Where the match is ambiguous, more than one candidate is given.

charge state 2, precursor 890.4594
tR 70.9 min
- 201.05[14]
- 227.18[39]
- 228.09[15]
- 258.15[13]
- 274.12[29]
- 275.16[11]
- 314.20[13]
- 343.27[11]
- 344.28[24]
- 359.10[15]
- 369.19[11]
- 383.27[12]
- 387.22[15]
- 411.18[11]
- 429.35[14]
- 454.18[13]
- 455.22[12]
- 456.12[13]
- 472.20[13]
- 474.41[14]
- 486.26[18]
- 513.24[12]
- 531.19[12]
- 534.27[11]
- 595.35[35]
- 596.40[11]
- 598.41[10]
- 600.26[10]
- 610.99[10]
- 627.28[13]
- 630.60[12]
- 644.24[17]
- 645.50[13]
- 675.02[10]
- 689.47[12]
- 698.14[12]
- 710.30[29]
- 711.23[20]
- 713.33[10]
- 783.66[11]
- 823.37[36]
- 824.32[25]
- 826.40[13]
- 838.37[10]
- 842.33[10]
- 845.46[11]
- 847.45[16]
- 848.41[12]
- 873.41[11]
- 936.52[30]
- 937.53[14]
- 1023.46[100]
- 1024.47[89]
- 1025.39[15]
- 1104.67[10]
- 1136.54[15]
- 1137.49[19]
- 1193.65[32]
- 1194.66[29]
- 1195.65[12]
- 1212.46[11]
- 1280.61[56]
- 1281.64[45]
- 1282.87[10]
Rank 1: LLSGESGISLIDRFDAS (0.99)
Chemical formula: C77H126N20O28
Theoretical neutral mass: 1778.9050 Da
Mass error: -0.4 ppm
Explained intensity: 46%
Bonds covered: 10 of 16
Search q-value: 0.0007
Termini: one end was not made by the enzyme
Order not shown by the fragments: G4-E5, R13-S17
Annotation: 595.35 -> y5+, 710.30 -> y6+, 823.37 -> y7+, 936.52 -> y8+, 1023.46 -> y9+, 1136.54 -> y10+, 1193.65 -> y11+, 1280.61 -> y12+, 227.18 -> b2+, 314.20 -> b3+, 644.24 -> b7+, 274.12 -> y3-H2O+, 826.40 -> b9-H2O+, 343.27 -> a4+, 472.20 -> a5+, 596.40 -> y5+ M+1, 937.53 -> y8+ M+1, 1194.66 -> y11+ M+1, 1281.64 -> y12+ M+1

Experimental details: Source organism: Arabidopsis thaliana. Conditions of this sample: genotype: DCS6 overexpression (YFP tag); treatment: immunoprecipitation bait DCS6 (YFP tag). Enzyme: trypsin. Fragmentation was carried out by HCD, with Orbitrap Fusion as the instrument. Fragment m/z values are accurate only to about 0.5.